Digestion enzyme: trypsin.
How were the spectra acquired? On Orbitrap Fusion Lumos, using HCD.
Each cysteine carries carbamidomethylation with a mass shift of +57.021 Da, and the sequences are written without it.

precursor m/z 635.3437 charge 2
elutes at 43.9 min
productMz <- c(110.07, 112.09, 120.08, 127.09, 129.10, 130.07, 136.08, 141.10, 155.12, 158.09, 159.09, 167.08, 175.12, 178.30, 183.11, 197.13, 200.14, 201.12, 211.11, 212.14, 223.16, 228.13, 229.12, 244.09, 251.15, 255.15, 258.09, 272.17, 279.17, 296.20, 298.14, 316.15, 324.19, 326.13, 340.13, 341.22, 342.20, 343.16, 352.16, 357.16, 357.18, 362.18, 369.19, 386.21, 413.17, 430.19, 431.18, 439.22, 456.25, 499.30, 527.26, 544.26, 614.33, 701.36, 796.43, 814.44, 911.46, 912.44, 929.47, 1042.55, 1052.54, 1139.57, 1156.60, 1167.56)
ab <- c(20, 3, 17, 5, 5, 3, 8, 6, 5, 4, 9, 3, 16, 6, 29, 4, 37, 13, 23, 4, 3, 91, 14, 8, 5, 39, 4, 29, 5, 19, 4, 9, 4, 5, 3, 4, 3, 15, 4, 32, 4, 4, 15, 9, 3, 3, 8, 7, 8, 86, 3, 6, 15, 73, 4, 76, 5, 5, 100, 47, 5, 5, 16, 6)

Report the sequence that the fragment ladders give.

Precursor neutral mass is 1268.673 Da (m/z 635.3437, charge state 2+).

In the y series, reading runs from the C-terminus and begins at water plus a proton (19.018):
y1 175.12: +156.10 = R
y2 272.17: +97.05 = P
y3 386.21: +114.04 = N
y4 499.30: +113.09 = L/I
y5 614.33: +115.03 = D
y6 701.36: +87.03 = S
y7 814.44: +113.08 = L/I
y8 929.47: +115.03 = D
y9 1042.55: +113.08 = L/I
y10 1156.60: +114.05 = N
Remainder from the last y ion to MH+: 113.08 = L/I

We read the b series from the N-terminus, starting from a proton (1.007):
b2 228.13: +227.12 = a mass that would fit A + R, or L/I + N, or Q + V
b3 341.22: +113.09 = L/I
b4 456.25: +115.03 = D

The matching sequence is INIDISDLNPR, which has a calculated mass of 1268.672 Da. Caveat: nothing in these steps tells L from I.

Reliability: almost certain
Matched peaks: 112.09 imm. R-NH3 | 158.09 y1-NH3 | 175.12 y1 | 183.11 int IS-H2O | 200.14 a2 | 201.12 int IS | 211.11 b2-NH3 | 228.13 b2 | 229.12 int ID | 255.15 y2-NH3 | 272.17 y2 | 298.14 int DIS-H2O | 316.15 int DIS | 324.19 b3-NH3 | 341.22 b3 | 342.20 int IDI | 343.16 int NID | 369.19 y3-NH3 | 386.21 y3 | 430.19 int SDLN | 431.18 int DISD | 439.22 b4-NH3 | 456.25 b4 | 499.30 y4 | 614.33 y5 | 701.36 y6 | 796.43 y7-H2O | 814.44 y7 | 911.46 y8-H2O | 912.44 y8-NH3 | 929.47 y8 | 1042.55 y9 | 1139.57 y10-NH3 | 1156.60 y10